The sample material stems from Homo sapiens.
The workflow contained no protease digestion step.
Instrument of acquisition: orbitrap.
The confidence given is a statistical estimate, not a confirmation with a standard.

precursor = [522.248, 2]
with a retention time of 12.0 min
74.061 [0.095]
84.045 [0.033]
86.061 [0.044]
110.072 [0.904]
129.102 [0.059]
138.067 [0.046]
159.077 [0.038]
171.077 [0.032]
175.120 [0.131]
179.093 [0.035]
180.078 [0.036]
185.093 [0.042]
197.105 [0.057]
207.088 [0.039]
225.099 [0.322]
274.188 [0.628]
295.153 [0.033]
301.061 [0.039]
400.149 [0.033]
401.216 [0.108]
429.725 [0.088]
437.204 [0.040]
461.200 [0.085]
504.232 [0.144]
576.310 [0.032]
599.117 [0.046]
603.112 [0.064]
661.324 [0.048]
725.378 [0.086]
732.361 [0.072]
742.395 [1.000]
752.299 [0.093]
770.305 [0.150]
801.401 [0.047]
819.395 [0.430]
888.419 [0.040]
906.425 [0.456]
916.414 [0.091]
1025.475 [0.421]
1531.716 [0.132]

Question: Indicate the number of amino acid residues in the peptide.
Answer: A total of 10 residues.

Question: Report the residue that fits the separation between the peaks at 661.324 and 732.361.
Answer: That is a gap of 71.037, so it matches alanine (A) (residue mass 71.037).

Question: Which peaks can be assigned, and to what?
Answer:
* 175.120 = y1
* 274.188 = y2
* 661.324 = y6
* 732.361 = y7
* 819.395 = y8
* 906.425 = y9
* 225.099 = b2
* 770.305 = b8
* 888.419 = y9-H2O
* 207.088 = b2-H2O
* 752.299 = b8-H2O
* 197.105 = a2
* 159.077 = int(SA)
* 110.072 = immonium H

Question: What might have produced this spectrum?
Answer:
- HSSASANDVR - 0.99

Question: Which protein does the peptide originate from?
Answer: Pre-mRNA-splicing factor CWC22 homolog (CWC22, Q9HCG8), residues 709 to 718.